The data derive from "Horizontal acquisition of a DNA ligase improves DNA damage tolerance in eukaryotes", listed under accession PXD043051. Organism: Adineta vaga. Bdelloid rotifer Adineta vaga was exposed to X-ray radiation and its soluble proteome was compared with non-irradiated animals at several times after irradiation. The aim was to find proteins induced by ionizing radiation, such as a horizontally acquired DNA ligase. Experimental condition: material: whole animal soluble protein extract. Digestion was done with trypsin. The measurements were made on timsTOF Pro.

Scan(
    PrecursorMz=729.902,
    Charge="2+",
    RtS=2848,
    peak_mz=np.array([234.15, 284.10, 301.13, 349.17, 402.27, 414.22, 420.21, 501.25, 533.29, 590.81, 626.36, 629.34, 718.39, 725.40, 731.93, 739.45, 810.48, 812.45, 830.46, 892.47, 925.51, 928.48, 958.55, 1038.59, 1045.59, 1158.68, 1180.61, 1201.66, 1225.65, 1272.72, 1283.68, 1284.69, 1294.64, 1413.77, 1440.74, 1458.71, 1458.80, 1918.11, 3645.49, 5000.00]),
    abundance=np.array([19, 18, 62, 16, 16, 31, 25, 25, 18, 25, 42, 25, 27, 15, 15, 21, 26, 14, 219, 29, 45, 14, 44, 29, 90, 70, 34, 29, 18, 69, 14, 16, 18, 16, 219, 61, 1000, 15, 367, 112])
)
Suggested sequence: WNISKPSLLADSK
Est. probability: 99%
Formula: C66H107N17O20
Intensity explained: 59%
Backbone bonds with an ion: 9 of 12
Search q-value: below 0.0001
Neutral mass: 1457.789 Da
Identified fragments: 234.15: y2, 284.10: b2-17, 301.13: b2, 349.17: y3, 414.22: b3, 420.21: y4, 501.25: b4, 533.29: y5, 629.34: b5, 812.45: y8-18, 830.46: y8, 958.55: y9, 1045.59: y10, 1158.68: y11, 1225.65: b11, 1272.72: y12, 1458.80: precursor